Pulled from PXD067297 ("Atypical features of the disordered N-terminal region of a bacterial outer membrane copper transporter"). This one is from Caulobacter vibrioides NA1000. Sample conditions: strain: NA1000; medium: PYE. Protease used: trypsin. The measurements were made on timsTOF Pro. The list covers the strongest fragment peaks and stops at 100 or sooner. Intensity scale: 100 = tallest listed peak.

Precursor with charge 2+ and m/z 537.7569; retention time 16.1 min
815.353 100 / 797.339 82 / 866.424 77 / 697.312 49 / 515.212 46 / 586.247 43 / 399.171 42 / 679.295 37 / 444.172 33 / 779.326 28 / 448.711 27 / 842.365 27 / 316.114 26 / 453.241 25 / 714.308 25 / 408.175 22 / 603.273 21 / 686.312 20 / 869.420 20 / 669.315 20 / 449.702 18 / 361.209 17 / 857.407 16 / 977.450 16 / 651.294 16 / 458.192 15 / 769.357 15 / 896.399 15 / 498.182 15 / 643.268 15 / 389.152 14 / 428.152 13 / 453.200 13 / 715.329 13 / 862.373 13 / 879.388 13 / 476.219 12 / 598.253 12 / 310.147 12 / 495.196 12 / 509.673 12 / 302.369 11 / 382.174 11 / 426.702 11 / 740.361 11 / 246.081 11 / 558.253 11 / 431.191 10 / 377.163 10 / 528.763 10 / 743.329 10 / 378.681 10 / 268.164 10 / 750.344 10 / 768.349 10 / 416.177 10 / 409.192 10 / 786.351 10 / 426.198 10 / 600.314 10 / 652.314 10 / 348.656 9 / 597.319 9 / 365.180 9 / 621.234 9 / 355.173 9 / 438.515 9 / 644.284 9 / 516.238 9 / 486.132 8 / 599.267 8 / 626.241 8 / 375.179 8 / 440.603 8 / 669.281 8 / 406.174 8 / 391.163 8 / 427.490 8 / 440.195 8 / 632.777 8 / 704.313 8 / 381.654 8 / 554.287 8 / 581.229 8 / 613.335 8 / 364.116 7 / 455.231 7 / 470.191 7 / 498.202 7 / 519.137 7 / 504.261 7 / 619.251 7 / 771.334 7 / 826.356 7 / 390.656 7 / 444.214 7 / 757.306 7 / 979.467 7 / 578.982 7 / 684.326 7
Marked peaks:
- 361.21: y4
- 444.17: b4
- 515.21: b5 +A
- 586.25: b6 +A
- 714.31: b7 +Q
- 815.35: b8 +T
- 613.34: y7-18
- 857.41: y9-18
- 498.18: b5-17
- 797.34: b8-18
- 416.18: a4
- 558.25: a6
- 686.31: a7
- 316.11: int(DEA)
Interpretation: AQDEAAQTVAA (confidence 0.99)
Modified residues: none
Chemical formula: C43H71N13O19
Monoisotopic mass: 1073.4989 Da
Precursor error: +0.3 ppm
Explained intensity: 29%
Taxon: Caulobacter vibrioides
Observed mass: 1073.499 Da
Stretches of unproven order: A1-E4, V9-A11